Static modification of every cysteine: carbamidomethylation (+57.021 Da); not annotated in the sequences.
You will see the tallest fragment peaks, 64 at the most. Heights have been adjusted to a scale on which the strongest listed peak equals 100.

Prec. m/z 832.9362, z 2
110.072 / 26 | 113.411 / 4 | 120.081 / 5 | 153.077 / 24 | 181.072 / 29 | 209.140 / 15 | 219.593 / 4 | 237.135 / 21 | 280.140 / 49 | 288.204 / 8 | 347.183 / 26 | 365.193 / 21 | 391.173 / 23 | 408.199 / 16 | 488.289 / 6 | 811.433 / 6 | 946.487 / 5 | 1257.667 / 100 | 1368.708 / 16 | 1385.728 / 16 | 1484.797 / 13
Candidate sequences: {"(carb)-HVQPTLDLTEAELR": "40%", "anything else": "60%"}
Measured neutral mass: 1663.858 Da
Matched peaks:
288.204: y2 +LR
946.487: y8
1257.667: y11 +PTL
1385.728: y12 +Q
1484.797: y13 +V
181.072: b1 +(carb)-H
280.140: b2 +V
408.199: b3 +Q
1368.708: y12-17
391.173: b3-17
153.077: a1
110.072: imm. H

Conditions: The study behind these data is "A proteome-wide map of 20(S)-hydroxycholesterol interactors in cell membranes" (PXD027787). This sample is of Mus musculus origin. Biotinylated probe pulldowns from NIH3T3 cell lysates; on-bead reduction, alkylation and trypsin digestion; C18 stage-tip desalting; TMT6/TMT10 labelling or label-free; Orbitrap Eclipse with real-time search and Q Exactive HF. Experimental condition: strain: NIH3T3; material: cell lysate; extract: biotinylated 20(S)-hydroxycholesterol probe pulldown. Protein digestion was performed with trypsin. Spectra were acquired by HCD fragmentation.